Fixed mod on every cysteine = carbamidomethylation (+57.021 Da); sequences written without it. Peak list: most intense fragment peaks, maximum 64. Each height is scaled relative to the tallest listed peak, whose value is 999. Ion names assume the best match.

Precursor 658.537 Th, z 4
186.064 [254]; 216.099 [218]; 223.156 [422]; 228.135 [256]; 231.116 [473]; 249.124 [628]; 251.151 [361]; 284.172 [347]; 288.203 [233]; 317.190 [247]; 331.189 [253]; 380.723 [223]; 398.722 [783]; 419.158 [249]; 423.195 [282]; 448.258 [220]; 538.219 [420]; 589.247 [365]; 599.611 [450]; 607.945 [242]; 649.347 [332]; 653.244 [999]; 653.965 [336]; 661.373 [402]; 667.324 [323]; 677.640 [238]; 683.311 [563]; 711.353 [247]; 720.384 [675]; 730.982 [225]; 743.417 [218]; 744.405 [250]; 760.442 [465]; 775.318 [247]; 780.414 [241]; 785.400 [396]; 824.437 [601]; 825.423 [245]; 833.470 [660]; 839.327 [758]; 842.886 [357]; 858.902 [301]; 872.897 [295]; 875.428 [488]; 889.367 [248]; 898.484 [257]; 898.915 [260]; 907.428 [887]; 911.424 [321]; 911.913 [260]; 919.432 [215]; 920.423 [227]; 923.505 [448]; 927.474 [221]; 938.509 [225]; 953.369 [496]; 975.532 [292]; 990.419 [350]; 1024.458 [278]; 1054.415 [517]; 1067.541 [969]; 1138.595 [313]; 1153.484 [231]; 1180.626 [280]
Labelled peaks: 284.17 is y2 +HK, 785.40 is y6, 898.48 is y7 +I, 842.89 is y13²⁺, 911.42 is y14²⁺ +H, 607.95 is y14³⁺, 1024.46 is y16²⁺ +PE, 683.31 is y16³⁺, 653.24 is b10-H2O²⁺, 249.12 is a2
Possible peptides:
  EFFCPEHSECICHICLVEHK [0.90]
Modified residues: only the fixed ones; Molecular formula: C113H167N31O34S4; Matched intensity: 18%; Bond coverage: 6 of 19; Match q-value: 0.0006; Source protein: E3 ubiquitin/ISG15 ligase TRIM25 (TRIM25, Q14258); Protein's organism: Homo sapiens; Precursor neutral mass: 2630.119 Da; Order taken from the database: E1-C4, P5-E6, S8-H13, C15-E18, H19-K20

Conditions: Source organism: Homo sapiens. Urea denaturation and sonication, DTT reduction, iodoacetamide alkylation, LysC/trypsin overnight digestion, C18 StageTip cleanup; label-free LC-MS/MS on Orbitrap instruments. Sample conditions: time: 1 h; method: label-free. Cleavage enzyme: trypsin. The fragmentation method was HCD.